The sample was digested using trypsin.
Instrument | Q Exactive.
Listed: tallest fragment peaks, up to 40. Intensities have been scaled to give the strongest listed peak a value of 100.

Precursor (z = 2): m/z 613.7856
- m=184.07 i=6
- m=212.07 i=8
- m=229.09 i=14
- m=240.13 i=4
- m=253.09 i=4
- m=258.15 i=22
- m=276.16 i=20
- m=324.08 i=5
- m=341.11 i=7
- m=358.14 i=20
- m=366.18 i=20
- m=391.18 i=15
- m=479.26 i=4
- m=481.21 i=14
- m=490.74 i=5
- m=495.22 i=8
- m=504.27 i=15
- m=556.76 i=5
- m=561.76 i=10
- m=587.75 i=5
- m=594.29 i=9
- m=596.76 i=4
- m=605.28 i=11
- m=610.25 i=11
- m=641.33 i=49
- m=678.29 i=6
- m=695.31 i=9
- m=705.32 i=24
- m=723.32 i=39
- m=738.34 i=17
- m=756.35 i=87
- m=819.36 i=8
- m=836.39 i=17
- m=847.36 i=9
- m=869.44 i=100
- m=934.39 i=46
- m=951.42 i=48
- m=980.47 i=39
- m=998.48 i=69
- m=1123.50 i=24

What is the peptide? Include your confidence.
NNQ(deam)IDHIDEK, 99%

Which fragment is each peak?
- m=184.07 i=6 unassigned
- m=212.07 i=8 b2-17
- m=229.09 i=14 b2
- m=240.13 i=4 unassigned
- m=253.09 i=4 internal DH
- m=258.15 i=22 y2-18
- m=276.16 i=20 y2
- m=324.08 i=5 unassigned
- m=341.11 i=7 b3-17
- m=358.14 i=20 b3
- m=366.18 i=20 internal IDH
- m=391.18 i=15 y3
- m=479.26 i=4 internal IDHI
- m=481.21 i=14 internal DHID
- m=490.74 i=5 y8-18(2+)
- m=495.22 i=8 internal Q(deam)IDH
- m=504.27 i=15 y4
- m=556.76 i=5 y9(2+)
- m=561.76 i=10 unassigned
- m=587.75 i=5 unassigned
- m=594.29 i=9 unassigned
- m=596.76 i=4 unassigned
- m=605.28 i=11 precursor-17(2+)
- m=610.25 i=11 unassigned
- m=641.33 i=49 y5
- m=678.29 i=6 unassigned
- m=695.31 i=9 unassigned
- m=705.32 i=24 unassigned
- m=723.32 i=39 unassigned
- m=738.34 i=17 y6-18
- m=756.35 i=87 y6
- m=819.36 i=8 b7-17
- m=836.39 i=17 b7
- m=847.36 i=9 unassigned
- m=869.44 i=100 y7
- m=934.39 i=46 b8-17
- m=951.42 i=48 b8
- m=980.47 i=39 y8-18
- m=998.48 i=69 y8
- m=1123.50 i=24 unassigned

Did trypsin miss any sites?
No, none.